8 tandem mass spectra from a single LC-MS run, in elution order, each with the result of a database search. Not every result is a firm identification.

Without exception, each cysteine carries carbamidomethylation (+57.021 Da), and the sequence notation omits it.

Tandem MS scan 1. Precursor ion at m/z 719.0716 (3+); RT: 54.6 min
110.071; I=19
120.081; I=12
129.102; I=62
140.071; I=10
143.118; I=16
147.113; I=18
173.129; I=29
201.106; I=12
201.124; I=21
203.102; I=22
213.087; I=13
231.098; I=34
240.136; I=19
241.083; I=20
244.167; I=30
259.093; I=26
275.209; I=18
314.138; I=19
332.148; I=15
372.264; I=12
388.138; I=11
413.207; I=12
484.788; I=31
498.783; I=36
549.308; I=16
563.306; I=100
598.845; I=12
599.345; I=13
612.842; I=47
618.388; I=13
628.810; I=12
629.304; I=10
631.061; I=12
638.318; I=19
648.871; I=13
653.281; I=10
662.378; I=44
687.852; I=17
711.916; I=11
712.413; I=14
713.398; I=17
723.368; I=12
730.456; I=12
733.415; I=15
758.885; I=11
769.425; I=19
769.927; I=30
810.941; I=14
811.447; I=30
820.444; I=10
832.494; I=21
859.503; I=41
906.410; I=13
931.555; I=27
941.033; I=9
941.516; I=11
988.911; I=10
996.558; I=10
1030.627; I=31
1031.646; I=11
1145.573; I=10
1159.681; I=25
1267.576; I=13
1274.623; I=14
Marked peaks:
m/z 147.113: y1 +K
m/z 275.209: y2 +K
m/z 618.388: y5 +TIE
m/z 733.415: y6 +D
m/z 832.494: y7 +V
m/z 931.555: y8 +V
m/z 1030.627: y9 +V
m/z 1159.681: y10 +E
m/z 648.871: y11²⁺ +H
m/z 730.456: b6
m/z 859.503: b7 +E
m/z 996.558: b8 +H
m/z 498.783: b8²⁺
m/z 563.306: b9²⁺ +E
m/z 612.842: b10²⁺ +V
m/z 662.378: b11²⁺ +V
m/z 711.916: b12²⁺ +V
m/z 769.425: b13²⁺ +D
m/z 129.102: y1-H2O
m/z 810.941: b14-H2O²⁺
m/z 811.447: b14-NH3²⁺
m/z 713.398: p-NH3³⁺
m/z 110.071: Imm-H
m/z 120.081: Imm-F
m/z 712.413: b12²⁺ isotope
m/z 769.927: b13²⁺ isotope
Sequence: FVDK(me3)VVEHEVVVDTIEKK, probability 80%
Precursor neutral mass: 2154.193 Da

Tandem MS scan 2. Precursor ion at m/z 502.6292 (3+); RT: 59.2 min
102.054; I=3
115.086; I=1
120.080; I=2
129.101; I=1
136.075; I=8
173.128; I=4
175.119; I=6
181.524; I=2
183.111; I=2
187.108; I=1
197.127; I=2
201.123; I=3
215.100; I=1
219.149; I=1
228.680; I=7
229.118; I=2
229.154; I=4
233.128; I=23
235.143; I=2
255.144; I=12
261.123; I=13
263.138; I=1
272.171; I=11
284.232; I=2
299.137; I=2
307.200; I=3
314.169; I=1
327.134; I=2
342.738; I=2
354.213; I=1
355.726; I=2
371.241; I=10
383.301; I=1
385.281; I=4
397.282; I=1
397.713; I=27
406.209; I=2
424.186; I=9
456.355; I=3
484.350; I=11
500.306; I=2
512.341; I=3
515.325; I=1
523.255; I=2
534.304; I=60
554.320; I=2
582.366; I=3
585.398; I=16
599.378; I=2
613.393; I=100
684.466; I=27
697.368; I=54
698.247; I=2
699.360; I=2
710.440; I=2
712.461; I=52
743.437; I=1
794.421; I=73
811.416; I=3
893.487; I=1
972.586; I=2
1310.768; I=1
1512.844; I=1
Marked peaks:
m/z 175.119: y1 +R
m/z 272.171: y2 +P
m/z 371.241: y3 +V
m/z 534.304: y4 +Y
m/z 697.368: y5 +Y
m/z 794.421: y6 +P
m/z 397.713: y6²⁺
m/z 893.487: y7 +V
m/z 284.232: b2 +IK(me3)
m/z 385.281: b3 +T
m/z 484.350: b4 +V
m/z 613.393: b5 +E
m/z 307.200: b5²⁺
m/z 712.461: b6 +V
m/z 972.586: b8 +PY
m/z 255.144: y2-NH3
m/z 354.213: y3-NH3
m/z 456.355: a4
m/z 585.398: a5
m/z 684.466: a6
m/z 173.128: internal-TV-CO
m/z 183.111: internal-TV-H2O
m/z 197.127: internal-VP
m/z 201.123: internal-TV
m/z 229.118: internal-VE
m/z 233.128: internal-PY-CO
m/z 235.143: internal-YV-CO
m/z 261.123: internal-PY
m/z 263.138: internal-YV
m/z 299.137: internal-YY-CO
m/z 327.134: internal-YY
m/z 424.186: internal-PYY
m/z 500.306: internal-K(me3)TVE
m/z 523.255: internal-VPYY
m/z 102.054: Imm-E
m/z 136.075: Imm-Y
Sequence: IK(me3)TVEVPYYVPR, probability 90%
Cleavages seen: 10 of 11
Organism: Toxoplasma gondii
Precursor neutral mass: 1504.866 Da

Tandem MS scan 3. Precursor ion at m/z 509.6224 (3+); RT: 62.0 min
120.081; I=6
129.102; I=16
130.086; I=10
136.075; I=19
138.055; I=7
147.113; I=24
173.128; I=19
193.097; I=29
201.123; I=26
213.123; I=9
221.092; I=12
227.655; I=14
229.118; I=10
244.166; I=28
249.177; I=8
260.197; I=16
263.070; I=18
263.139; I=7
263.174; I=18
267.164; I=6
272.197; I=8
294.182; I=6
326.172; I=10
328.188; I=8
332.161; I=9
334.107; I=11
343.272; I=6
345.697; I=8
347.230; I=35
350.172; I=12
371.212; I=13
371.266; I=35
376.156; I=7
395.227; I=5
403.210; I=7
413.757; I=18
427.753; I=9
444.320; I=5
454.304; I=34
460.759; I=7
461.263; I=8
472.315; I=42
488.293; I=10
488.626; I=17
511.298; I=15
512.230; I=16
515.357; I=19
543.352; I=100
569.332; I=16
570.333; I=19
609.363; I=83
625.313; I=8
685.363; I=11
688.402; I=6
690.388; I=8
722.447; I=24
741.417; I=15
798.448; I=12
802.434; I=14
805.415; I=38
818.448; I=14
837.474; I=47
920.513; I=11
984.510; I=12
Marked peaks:
m/z 147.113: y1 +K
m/z 260.197: y2 +L
m/z 347.230: y3 +S
m/z 609.363: y5 +VY
m/z 722.447: y6 +I
m/z 837.474: y7 +D
m/z 984.510: y8 +M(ox)
m/z 272.197: b2 +K(me3)T
m/z 371.266: b3 +V
m/z 472.315: b4 +T
m/z 543.352: b5 +A
m/z 690.388: b6 +M(ox)
m/z 345.697: b6²⁺
m/z 805.415: b7 +D
m/z 403.210: b7²⁺
m/z 129.102: y1-H2O
m/z 130.086: y1-NH3
m/z 920.513: y8-CH4SO
m/z 454.304: b4-H2O
m/z 227.655: b4-H2O²⁺
m/z 263.174: b5-H2O²⁺
m/z 741.417: b7-CH4SO
m/z 343.272: a3
m/z 444.320: a4
m/z 515.357: a5
m/z 488.293: p-CH4SO³⁺
m/z 173.128: internal-TV-CO
m/z 201.123: internal-TV
m/z 229.118: internal-DI
m/z 263.070: internal-M(ox)D
m/z 263.139: internal-VY
m/z 328.188: internal-DIV
m/z 332.161: internal-VYS-H2O
m/z 334.107: internal-AM(ox)D
m/z 350.172: internal-VYS
m/z 376.156: internal-M(ox)DI
m/z 136.075: Imm-Y
Sequence: K(me3)TVTAM(ox)DIVYSLK, probability 85%
Cleavages seen: 10 of 12
Organism: Toxoplasma gondii
Precursor neutral mass: 1525.845 Da

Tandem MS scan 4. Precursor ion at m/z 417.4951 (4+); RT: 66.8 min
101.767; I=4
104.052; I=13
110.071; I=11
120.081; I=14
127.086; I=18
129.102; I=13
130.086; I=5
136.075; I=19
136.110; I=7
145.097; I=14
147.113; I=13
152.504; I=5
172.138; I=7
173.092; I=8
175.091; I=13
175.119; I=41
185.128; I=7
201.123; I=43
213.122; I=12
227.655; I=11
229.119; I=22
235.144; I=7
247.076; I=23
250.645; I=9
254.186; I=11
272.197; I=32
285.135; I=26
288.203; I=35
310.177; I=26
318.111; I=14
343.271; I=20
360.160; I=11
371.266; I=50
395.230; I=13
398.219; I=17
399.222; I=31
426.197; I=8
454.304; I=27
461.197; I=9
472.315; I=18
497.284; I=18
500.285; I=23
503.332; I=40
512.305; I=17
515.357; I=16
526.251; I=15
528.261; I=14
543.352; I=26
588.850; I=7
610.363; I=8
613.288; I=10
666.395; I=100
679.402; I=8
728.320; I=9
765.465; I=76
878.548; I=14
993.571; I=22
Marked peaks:
m/z 175.119: y1 +R
m/z 503.332: y4 +SLK
m/z 666.395: y5 +Y
m/z 765.465: y6 +V
m/z 878.548: y7 +I
m/z 993.571: y8 +D
m/z 399.222: y10³⁺ +AM
m/z 272.197: b2 +K(me3)T
m/z 371.266: b3 +V
m/z 472.315: b4 +T
m/z 543.352: b5 +A
m/z 254.186: b2-H2O
m/z 454.304: b4-H2O
m/z 227.655: b4-H2O²⁺
m/z 343.271: a3
m/z 515.357: a5
m/z 145.097: internal-TA-CO
m/z 173.092: internal-TA
m/z 201.123: internal-TV
m/z 229.119: internal-DI
m/z 247.076: internal-MD
m/z 318.111: internal-AMD
m/z 360.160: internal-MDI
m/z 104.052: Imm-M
m/z 136.075: Imm-Y
Sequence: K(me3)TVTAMDIVYSLKR, probability 75%
Precursor neutral mass: 1665.951 Da

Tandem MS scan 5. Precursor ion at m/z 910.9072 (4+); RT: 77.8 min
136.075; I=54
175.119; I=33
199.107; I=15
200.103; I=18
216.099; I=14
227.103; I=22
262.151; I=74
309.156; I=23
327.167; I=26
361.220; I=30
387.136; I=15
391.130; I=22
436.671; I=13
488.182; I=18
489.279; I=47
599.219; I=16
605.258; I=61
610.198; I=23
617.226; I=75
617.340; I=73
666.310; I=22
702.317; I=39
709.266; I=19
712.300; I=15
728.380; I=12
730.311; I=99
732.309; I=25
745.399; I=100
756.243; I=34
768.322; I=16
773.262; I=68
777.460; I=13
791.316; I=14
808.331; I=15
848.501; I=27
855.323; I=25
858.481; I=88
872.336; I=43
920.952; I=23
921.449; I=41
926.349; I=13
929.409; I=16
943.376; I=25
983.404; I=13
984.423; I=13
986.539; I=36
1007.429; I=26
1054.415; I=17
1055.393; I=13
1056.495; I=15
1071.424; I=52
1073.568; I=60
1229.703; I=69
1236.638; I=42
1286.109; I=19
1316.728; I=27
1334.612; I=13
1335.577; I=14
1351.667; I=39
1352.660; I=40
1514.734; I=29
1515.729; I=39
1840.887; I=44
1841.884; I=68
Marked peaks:
m/z 175.119: y1 +R
m/z 262.151: y2 +S
m/z 361.220: y3 +V
m/z 489.279: y4 +Q
m/z 617.340: y5 +Q
m/z 745.399: y6 +Q
m/z 858.481: y7 +L
m/z 986.539: y8 +Q
m/z 1073.568: y9 +S
m/z 1236.638: y10 +Y
m/z 1351.667: y11 +D
m/z 1514.734: y12 +Y
m/z 1840.887: y15 +PTQ
m/z 920.952: y15²⁺
m/z 610.198: b6
m/z 773.262: b7 +Y
m/z 872.336: b8 +V
m/z 943.376: b9 +A
m/z 1071.424: b10 +Q
m/z 728.380: y6-NH3
m/z 756.243: b7-NH3
m/z 926.349: b9-NH3
m/z 199.107: internal-PT
m/z 200.103: internal-AQ
m/z 216.099: internal-SQ
m/z 227.103: internal-PE
m/z 309.156: internal-PTQ-H2O
m/z 327.167: internal-PTQ
m/z 391.130: internal-EGGM(ox)
m/z 488.182: internal-PEGGM(ox)
m/z 605.258: internal-PTQYD
m/z 617.226: internal-PEGGM(ox)E
m/z 768.322: internal-PTQYDY
m/z 136.075: Imm-Y
m/z 921.449: y15²⁺ isotope
m/z 1352.660: y11 isotope
m/z 1515.729: y12 isotope
m/z 1841.884: y15 isotope
Sequence: M(diox)GSMGNYVAQPEGGM(ox)EIPTQYDYSQLQQQVSR, probability 60%; alternatively MGSM(diox)GNYVAQPEGGM(ox)EIPTQYDYSQLQQQVSR, probability 30%
Organism: Toxoplasma gondii
Precursor neutral mass: 3639.600 Da

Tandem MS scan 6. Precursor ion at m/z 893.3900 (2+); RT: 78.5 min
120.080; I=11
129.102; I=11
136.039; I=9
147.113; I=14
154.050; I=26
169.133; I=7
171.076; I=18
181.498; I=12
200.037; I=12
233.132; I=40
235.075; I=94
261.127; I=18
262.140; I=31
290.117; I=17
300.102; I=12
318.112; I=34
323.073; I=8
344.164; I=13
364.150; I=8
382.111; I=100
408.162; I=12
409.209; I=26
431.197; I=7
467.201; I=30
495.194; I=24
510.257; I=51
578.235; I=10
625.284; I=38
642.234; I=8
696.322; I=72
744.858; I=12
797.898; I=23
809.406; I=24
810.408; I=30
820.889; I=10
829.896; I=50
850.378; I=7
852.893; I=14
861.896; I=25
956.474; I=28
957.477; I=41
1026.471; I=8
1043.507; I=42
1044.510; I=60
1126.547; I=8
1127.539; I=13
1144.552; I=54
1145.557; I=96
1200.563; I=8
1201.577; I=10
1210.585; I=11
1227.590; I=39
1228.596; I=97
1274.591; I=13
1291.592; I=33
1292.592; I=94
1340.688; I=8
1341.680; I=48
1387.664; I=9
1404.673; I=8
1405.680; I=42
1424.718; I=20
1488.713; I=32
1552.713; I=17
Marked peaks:
m/z 147.113: y1 +K
m/z 262.140: y2 +D
m/z 409.209: y3 +F
m/z 510.257: y4 +T
m/z 625.284: y5 +D
m/z 696.322: y6 +A
m/z 809.406: y7 +I
m/z 956.474: y8 +F
m/z 1043.507: y9 +S
m/z 1144.552: y10 +T
m/z 1291.592: y11 +M(ox)
m/z 1404.673: y12 +I
m/z 382.111: b3 +SMM(diox)
m/z 495.194: b4 +I
m/z 642.234: b5 +M(ox)
m/z 129.102: y1-H2O
m/z 1026.471: y9-NH3
m/z 1126.547: y10-H2O
m/z 1227.590: y11-CH4SO
m/z 578.235: b5-CH4SO
m/z 467.201: a4
m/z 364.150: internal-DTF
m/z 408.162: internal-MM(diox)I
m/z 120.080: Imm-F
Sequence: SMM(diox)IM(ox)TSFIADTFDK, probability 80%; alternatively SM(diox)MIM(ox)TSFIADTFDK, probability 10%
Precursor neutral mass: 1784.765 Da

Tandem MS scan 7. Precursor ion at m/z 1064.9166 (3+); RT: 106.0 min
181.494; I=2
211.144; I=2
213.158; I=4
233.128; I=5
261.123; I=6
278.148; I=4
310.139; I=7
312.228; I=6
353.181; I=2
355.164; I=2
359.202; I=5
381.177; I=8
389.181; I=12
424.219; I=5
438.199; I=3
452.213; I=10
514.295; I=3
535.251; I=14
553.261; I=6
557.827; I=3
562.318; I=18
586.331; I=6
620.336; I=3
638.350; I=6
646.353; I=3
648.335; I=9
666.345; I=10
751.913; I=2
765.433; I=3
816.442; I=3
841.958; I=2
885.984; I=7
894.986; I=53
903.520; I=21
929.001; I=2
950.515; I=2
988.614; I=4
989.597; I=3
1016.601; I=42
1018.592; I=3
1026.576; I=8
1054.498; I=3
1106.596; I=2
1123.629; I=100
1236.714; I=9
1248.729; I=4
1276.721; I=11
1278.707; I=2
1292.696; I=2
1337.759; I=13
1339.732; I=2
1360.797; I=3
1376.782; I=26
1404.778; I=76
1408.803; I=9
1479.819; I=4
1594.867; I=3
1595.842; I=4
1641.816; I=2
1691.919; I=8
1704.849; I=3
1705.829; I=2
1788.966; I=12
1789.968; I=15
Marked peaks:
m/z 359.202: y3 +PSR
m/z 586.331: y6 +GGL
m/z 816.442: y8 +MV
m/z 1026.576: y10 +PL
m/z 1123.629: y11 +P
m/z 1236.714: y12 +L
m/z 1337.759: y13 +T
m/z 1408.803: y14 +A
m/z 1594.867: y16 +DA
m/z 1691.919: y17 +P
m/z 1788.966: y18 +P
m/z 894.986: y18²⁺
m/z 562.318: b4
m/z 903.520: b7 +VIE
m/z 1016.601: b8 +I
m/z 1276.721: b10 +PY
m/z 1404.778: b11 +Q
m/z 1106.596: y11-NH3
m/z 885.984: y18-H2O²⁺
m/z 988.614: a8
m/z 1248.729: a10
m/z 1376.782: a11
m/z 211.144: internal-IP
m/z 213.158: internal-VI
m/z 233.128: internal-PY-CO
m/z 261.123: internal-PY
m/z 310.139: internal-PPD
m/z 355.164: internal-PDAA
m/z 381.177: internal-PPDA
m/z 389.181: internal-PYQ
m/z 438.199: internal-QPPD
m/z 452.213: internal-PPDAA
m/z 553.261: internal-PPDAAT
m/z 1789.968: y18 isotope
Sequence: YVEK(me3)VIEIPYQPPDAATLPPLMVGGLPSR, probability 60%
Precursor neutral mass: 3191.728 Da

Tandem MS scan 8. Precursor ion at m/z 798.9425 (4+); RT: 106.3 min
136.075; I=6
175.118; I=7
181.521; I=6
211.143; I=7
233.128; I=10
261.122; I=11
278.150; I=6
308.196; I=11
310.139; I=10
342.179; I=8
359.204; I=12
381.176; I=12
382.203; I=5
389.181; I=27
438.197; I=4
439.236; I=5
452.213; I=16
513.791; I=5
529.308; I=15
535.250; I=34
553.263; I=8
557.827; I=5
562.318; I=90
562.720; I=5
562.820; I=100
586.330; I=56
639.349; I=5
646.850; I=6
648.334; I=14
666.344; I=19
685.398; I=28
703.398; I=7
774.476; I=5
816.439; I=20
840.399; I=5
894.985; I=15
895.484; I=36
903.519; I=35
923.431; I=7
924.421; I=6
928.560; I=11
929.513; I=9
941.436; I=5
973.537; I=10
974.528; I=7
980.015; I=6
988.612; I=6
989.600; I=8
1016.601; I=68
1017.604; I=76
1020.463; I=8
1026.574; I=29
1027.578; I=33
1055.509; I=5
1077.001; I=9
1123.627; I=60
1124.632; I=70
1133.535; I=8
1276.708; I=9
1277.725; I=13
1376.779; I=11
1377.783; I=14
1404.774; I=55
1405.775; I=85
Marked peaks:
m/z 175.118: y1 +R
m/z 359.204: y3 +PS
m/z 529.308: y5 +GL
m/z 586.330: y6 +G
m/z 685.398: y7 +V
m/z 816.439: y8 +M
m/z 1026.574: y10 +PL
m/z 513.791: y10²⁺
m/z 1123.627: y11 +P
m/z 894.985: y18²⁺
m/z 562.318: b4
m/z 774.476: b6 +VI
m/z 903.519: b7 +E
m/z 1016.601: b8 +I
m/z 1276.708: b10 +PY
m/z 1404.774: b11 +Q
m/z 342.179: y3-NH3
m/z 988.612: a8
m/z 1376.779: a11
m/z 211.143: internal-IP
m/z 233.128: internal-PY-CO
m/z 261.122: internal-PY
m/z 308.196: internal-LPP
m/z 310.139: internal-PPD
m/z 381.176: internal-PPDA
m/z 389.181: internal-PYQ
m/z 438.197: internal-QPPD
m/z 439.236: internal-PPLM
m/z 452.213: internal-PPDAA
m/z 553.263: internal-PPDAAT
m/z 136.075: Imm-Y
m/z 1017.604: b8 isotope
m/z 1027.578: y10 isotope
m/z 1124.632: y11 isotope
m/z 1377.783: a11 isotope
m/z 1405.775: b11 isotope
Sequence: YVEK(me3)VIEIPYQPPDAATLPPLMVGGLPSR, probability 45%
Precursor neutral mass: 3191.741 Da

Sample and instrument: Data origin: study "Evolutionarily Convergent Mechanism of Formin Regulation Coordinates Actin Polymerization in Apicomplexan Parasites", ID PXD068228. Organism(s): Toxoplasma gondii ME49. The study asks how formin 1 (FRM1) in Toxoplasma gondii is positioned at the parasite apex and regulated during the switch from intracellular replication to motility. Proteins bound to beads, likely co-purifying with FRM1, were identified by mass spectrometry; this revealed a complex with a protein methyltransferase. Sample details: strain: ME49; extract: in-gel tryptic digest. Proteolysis was carried out with trypsin. Tandem mass spectra were obtained on Orbitrap Eclipse.